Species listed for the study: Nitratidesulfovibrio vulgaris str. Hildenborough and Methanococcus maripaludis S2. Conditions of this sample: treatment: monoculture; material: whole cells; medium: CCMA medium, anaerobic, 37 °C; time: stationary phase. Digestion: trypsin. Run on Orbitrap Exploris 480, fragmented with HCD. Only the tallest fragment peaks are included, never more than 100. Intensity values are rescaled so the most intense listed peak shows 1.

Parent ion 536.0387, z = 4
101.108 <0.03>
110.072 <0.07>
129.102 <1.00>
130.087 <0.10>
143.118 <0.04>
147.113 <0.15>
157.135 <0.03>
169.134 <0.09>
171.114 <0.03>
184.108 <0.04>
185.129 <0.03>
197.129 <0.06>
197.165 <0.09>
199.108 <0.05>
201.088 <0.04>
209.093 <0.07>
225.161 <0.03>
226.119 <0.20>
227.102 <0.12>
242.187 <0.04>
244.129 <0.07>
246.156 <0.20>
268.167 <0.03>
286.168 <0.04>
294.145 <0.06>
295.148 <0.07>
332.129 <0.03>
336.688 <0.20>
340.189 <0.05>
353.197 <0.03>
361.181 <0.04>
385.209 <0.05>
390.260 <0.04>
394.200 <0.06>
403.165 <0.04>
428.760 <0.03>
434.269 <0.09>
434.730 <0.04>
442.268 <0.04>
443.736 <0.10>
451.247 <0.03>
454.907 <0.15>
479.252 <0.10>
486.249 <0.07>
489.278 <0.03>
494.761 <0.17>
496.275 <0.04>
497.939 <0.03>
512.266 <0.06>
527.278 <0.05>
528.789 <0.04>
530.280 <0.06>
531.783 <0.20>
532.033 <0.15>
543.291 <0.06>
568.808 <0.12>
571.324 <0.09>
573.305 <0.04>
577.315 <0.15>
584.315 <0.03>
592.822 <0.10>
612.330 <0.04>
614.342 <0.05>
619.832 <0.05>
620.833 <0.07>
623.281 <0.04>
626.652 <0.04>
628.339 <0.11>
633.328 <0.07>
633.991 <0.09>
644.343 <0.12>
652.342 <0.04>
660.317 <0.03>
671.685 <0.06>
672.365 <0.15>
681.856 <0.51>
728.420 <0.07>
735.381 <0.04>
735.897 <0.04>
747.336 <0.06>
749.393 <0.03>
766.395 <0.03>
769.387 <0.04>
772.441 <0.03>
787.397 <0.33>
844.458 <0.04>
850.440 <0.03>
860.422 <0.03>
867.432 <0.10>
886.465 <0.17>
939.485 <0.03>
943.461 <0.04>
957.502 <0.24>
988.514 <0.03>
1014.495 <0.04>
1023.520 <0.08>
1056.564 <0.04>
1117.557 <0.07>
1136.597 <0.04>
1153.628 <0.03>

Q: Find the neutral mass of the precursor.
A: Taking the proton mass 1.00728 off the m/z and then multiplying by 4 gives 2140.126 Da.

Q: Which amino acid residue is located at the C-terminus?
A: Lysine, i.e. K.

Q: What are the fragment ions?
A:
- y1, 147.11
- y4, 434.27
- y5, 571.32
- y5++, 286.17
- y6, 672.37
- y6++, 336.69
- y7, 787.40
- y7++, 394.20
- y8, 886.47
- y8++, 443.74
- y9, 957.50
- y9++, 479.25
- y10, 1056.56
- y10++, 528.79
- y11, 1153.63
- y11++, 577.32
- y11+++, 385.21
- y12++, 620.83
- y14++, 749.39
- y16++, 850.44
- y18+++, 633.99
- y19+++, 671.69
- b2, 242.19
- b4, 442.27
- b5, 573.31
- b6, 644.34
- b7, 772.44
- b8++, 451.25
- b9, 988.51
- b9++, 494.76
- b10++, 543.29
- b11++, 592.82
- b12++, 628.34
- b14++, 735.38
- y1-H2O, 129.10
- y1-NH3, 130.09
- y7-H2O, 769.39
- y8-H2O++, 434.73
- y9-H2O, 939.49
- y11-NH3, 1136.60
- y11-NH3++, 568.81
- b2-NH3, 225.16
- b9-NH3++, 486.25
- b11-NH3++, 584.32
- b12-NH3++, 619.83
- a1, 101.11
- precursor-NH3++++, 531.78
- int. VA-CO, 143.12
- int. IA-CO, 157.14
- int. PV-CO, 169.13
- int. VA, 171.11
- int. IA, 185.13
- int. PV, 197.13
- int. AE, 201.09
- int. PVA, 268.17
- int. AEM, 332.13
- int. AEMA, 403.17
- immonium H, 110.07
- precursor-NH3++++ iso1, 532.03

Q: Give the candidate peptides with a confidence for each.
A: KIAEMAKESPVAVDTHSTVK
How sure: secure, 99%
Further peaks fit a co-eluting peptide: DKPELGVTNYKDAR, 3+, precursor 535.95. Ions: b2 244.13, y2 246.16, y4 489.28, y5 652.34, y7 867.43, y9 1023.52, b10 1117.56